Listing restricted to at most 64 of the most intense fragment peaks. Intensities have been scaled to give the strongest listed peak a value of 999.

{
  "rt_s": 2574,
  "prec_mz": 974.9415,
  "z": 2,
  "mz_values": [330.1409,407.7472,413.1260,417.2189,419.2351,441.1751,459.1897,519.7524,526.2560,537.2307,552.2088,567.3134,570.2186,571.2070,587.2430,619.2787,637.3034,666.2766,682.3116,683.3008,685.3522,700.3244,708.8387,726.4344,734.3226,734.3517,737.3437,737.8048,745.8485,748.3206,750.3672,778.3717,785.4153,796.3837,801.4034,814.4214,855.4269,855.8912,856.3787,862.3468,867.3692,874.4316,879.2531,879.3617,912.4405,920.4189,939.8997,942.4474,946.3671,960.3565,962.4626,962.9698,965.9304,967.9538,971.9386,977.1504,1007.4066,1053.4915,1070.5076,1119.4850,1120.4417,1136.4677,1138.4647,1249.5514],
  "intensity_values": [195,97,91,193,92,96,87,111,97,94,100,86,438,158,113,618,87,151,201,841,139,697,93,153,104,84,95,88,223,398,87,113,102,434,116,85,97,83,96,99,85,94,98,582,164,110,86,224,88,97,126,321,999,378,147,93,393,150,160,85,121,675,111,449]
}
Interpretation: QSNEQIIEQMESDNQR (99%)
Molecular formula: C76H125N25O33S
Mass error: +4.7 ppm
Matched intensity: 63%
Stretches of unproven order: Q1-N3, S12-D13, N14-R16
Ions assigned: 965.9304: precursor-18^2+, 683.3008: b6-17, 700.3244: b6, 1136.4677: y9, 619.2787: y5, 879.3617: y7, 1249.5514: y10, 570.2186: b5-17, 796.3837: b7-17, 748.3206: y6, 1007.4066: y8, 942.4474: b8, 745.8485: y12^2+, 682.3116: b6-18, 330.1409: b3, 417.2189: y3, 1070.5076: b9, 1053.4915: b9-17, 587.2430: b5, 862.3468: y7-17, 441.1751: b4-18, 737.3437: y12-17^2+, 459.1897: b4

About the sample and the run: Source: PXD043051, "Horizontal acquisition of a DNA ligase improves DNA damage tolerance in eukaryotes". Organism(s): Adineta vaga. Experimental condition: material: whole animal soluble protein extract. Digestion enzyme: trypsin. The experiment used timsTOF Pro as its mass spectrometer.